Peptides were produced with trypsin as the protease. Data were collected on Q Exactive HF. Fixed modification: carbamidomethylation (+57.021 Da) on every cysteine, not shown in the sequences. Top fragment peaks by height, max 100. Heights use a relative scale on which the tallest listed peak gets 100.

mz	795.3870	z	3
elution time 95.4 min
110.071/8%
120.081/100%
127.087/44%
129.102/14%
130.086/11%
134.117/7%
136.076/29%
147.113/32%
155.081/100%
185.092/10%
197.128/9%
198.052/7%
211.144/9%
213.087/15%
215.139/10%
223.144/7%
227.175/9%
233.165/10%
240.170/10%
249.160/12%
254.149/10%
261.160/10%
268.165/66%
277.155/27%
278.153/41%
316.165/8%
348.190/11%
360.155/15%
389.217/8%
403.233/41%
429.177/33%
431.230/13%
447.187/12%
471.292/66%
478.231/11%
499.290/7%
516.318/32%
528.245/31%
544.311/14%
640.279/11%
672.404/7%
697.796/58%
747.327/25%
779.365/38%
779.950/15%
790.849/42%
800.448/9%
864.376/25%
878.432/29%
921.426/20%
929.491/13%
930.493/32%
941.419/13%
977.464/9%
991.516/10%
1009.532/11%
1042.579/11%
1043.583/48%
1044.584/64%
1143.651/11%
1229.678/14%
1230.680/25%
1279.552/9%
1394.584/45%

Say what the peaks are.
* 110.071 = immonium H
* 120.081 = immonium F
* 127.087 = a2
* 129.102 = y1-18
* 130.086 = y1-17
* 136.076 = immonium Y
* 147.113 = y1
* 155.081 = b2
* 211.144 = int(PL)
* 227.175 = int(LL)
* 233.165 = int(LF-28)
* 240.170 = a3
* 249.160 = int(LY-28)
* 261.160 = int(LF)
* 268.165 = b3
* 277.155 = int(LY)
* 278.153 = y2
* 348.190 = int(LFS)
* 403.233 = a4
* 431.230 = b4
* 478.231 = y4
* 516.318 = a5
* 544.311 = b5
* 640.279 = y12^2
* 697.796 = y13^2
* 747.327 = y14^2
* 790.849 = y15^2
* 864.376 = y16^2
* 941.419 = y8
* 977.464 = y18^2
* 1279.552 = y12
* 1394.584 = y13

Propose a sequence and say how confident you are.
GPLYLLFSVN(deam)GSGHFCGVAEMK (99%)

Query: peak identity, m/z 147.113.
At m/z 147.113 the ion is y1, which denotes the last residue (K), charge 1+.

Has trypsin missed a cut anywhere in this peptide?
Count: 0.

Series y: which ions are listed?
y1, y2, y4, y8, y12, y13, y14, y15, y16 and y18.